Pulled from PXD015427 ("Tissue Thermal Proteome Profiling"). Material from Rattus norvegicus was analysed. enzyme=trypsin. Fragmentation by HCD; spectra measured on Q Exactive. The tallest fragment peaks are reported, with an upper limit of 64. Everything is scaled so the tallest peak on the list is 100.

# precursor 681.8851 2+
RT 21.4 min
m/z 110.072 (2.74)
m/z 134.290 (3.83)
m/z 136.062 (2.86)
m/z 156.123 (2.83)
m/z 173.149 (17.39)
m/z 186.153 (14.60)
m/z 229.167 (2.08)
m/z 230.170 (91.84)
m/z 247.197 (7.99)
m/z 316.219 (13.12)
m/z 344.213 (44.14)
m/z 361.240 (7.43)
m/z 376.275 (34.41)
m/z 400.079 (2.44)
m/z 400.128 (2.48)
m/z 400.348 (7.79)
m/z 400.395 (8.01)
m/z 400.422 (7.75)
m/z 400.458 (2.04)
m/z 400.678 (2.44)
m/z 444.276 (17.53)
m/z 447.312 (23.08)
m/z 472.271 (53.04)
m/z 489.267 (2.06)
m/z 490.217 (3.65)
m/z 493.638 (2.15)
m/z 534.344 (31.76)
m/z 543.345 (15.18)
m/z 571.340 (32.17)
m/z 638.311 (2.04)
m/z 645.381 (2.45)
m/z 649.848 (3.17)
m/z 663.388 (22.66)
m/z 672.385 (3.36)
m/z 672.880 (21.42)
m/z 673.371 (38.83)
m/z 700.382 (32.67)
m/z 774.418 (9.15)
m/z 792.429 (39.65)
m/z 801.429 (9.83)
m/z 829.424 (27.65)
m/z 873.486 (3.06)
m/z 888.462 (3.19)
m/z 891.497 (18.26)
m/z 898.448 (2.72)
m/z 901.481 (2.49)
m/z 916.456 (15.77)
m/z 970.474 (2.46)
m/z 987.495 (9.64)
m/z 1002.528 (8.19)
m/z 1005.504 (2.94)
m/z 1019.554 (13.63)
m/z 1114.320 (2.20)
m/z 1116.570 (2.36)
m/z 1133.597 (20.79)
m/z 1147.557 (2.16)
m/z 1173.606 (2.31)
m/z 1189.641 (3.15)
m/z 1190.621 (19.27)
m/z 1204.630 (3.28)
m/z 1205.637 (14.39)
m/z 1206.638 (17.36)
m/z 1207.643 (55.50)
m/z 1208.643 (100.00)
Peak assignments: y_1 376.275; y_2 447.312; y_3 534.344; y_4 663.388; y_5 792.429; y_6 891.497; y_7 1019.554; b_1 344.213; b_2 472.271; b_3 571.340; b_4 700.382; b_5 829.424; b_6 916.456; b_7 987.495; y_4-H2O 645.381; y_5-H2O 774.418; y_6-H2O 873.486; y_7-NH3 1002.528; b_6-H2O 898.448; b_7-NH3 970.474; a_1 316.219; a_2 444.276; a_3 543.345; a_4 672.385; a_5 801.429; a_6 888.462; precursor-H2O^2+ 672.880; precursor-NH3^2+ 673.371; intact tag 230.170
Proposed peptide: (tmt)-NQVEESAK(tmt)
Match confidence: near certain, 99%
Alternative assignments: none
Mods: a TMT 6/10/11-plex tag on the N-terminus and a TMT 6/10/11-plex tag on K8 | Formula: C52[13C]8H101N13[15N]2O20 | Calculated monoisotopic mass: 1361.7556 Da | Precursor error: +0.0 ppm | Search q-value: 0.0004 | Source protein: Sarcolemmal membrane-associated protein (Slmap, P0C219) | Location: 563-570 | Protein's organism: Rattus norvegicus | Observed mass: 1361.756 Da